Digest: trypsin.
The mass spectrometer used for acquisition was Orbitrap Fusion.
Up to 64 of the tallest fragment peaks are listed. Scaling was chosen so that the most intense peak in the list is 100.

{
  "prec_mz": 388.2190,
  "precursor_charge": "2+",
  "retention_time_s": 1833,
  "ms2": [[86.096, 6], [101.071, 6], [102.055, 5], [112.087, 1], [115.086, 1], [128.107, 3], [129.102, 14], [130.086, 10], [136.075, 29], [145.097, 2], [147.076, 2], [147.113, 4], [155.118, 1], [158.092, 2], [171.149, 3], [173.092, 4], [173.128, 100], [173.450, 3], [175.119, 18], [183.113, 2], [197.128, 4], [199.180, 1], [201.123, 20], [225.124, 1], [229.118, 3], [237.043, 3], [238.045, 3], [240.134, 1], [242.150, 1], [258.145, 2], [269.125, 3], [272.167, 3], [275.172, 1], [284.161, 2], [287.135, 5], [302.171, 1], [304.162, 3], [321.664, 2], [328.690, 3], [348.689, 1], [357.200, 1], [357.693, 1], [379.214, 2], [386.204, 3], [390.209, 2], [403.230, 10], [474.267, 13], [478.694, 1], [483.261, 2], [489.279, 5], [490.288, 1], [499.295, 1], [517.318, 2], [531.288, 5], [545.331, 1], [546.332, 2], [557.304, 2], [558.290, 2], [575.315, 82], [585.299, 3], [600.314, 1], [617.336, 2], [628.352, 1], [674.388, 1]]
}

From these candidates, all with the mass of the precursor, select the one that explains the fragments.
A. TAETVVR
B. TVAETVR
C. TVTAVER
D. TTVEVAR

C - TVTAVER. b and y ions with a match: 4 for A, 4 for B, 8 for C and 4 for D.

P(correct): 99%
Fragment matches:
a2: 173.128
y5: 575.315
b2: 201.123
y1: 175.119
y4: 474.267
y3: 403.230
imm. E: 102.055
y2-NH3: 287.135
int. TA: 173.092
y6-H2O²⁺: 328.690
y3-NH3: 386.204
int. VE: 229.118
y2: 304.162
int. TA-CO: 145.097
y5-NH3: 558.290
parent-H2O²⁺: 379.214
y1-NH3: 158.092
b3-H2O: 284.161
y5-H2O: 557.304
b2-H2O: 183.113
y6: 674.388
b3: 302.171
imm. R-NH3: 112.087